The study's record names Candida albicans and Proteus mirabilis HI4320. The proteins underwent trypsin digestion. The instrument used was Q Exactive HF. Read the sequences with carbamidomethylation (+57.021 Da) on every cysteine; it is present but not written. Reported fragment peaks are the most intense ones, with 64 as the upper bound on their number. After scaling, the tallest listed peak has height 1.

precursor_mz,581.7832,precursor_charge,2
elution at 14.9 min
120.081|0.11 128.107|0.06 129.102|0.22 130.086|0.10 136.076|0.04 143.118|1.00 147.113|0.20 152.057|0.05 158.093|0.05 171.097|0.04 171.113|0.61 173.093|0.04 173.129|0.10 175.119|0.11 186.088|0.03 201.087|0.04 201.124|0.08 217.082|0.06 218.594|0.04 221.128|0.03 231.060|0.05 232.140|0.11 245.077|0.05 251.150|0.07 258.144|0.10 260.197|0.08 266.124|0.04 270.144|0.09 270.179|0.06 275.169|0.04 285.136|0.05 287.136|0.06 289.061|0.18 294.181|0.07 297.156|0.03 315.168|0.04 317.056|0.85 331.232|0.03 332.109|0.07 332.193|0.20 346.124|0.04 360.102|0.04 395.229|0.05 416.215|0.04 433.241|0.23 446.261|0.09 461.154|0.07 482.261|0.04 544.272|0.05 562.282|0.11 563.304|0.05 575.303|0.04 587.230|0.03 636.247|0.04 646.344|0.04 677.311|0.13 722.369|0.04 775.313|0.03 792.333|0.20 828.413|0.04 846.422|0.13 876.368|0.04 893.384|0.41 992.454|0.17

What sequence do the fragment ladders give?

With m/z 581.7832 and charge 2+, the precursor has a neutral mass of 1161.552 Da.

From the C-terminus, the y series, with water plus one proton (19.018) as its origin:
y1 147.113: +128.095 = K
y2 275.169: +128.056 = Q
y3 332.193: +57.024 = G
y4 433.241: +101.048 = T
y5 562.282: +129.041 = E
y6 677.311: +115.029 = D
y7 792.333: +115.022 = D
y8 893.384: +101.051 = T
y9 992.454: +99.070 = V
Whole peptide (MH+) minus the last y ion: 170.11 = maybe A + V, or G + L/I; order not shown

From a start of one proton (1.007), the b ions read from the N-terminal end:
b2 171.113: +170.106 = maybe A + V, or G + L/I; order not shown
b3 270.179: +99.066 = V

Sequence with mass gaps: <170.106>VTDDETGQK.

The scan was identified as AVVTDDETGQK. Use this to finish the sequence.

The gap of 170.106 is AV, calculated 170.106.
The whole peptide comes to 1161.551 Da, against 1161.552 measured.

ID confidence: high, 99%
Assigned peaks: y(1)-H2O at 129.102, y(1)-NH3 at 130.086, a(2) at 143.118, y(1) at 147.113, internal GQ-CO at 158.093, b(2) at 171.113, internal VT-CO at 173.129, internal GQ at 186.088, internal VT at 201.124, internal TD at 217.082, internal DD at 231.060, internal DE at 245.077, y(2)-NH3 at 258.144, b(3) at 270.179, y(2) at 275.169, internal TGQ at 287.136, y(3)-NH3 at 315.168, internal TDD at 332.109, y(3) at 332.193, internal DET at 346.124, internal DDE at 360.102, y(4)-NH3 at 416.215, y(4) at 433.241, internal TDDE at 461.154, y(5)-H2O at 544.272, y(5) at 562.282, y(6) at 677.311, y(7)-NH3 at 775.313, y(7) at 792.333, y(8) at 893.384, y(9) at 992.454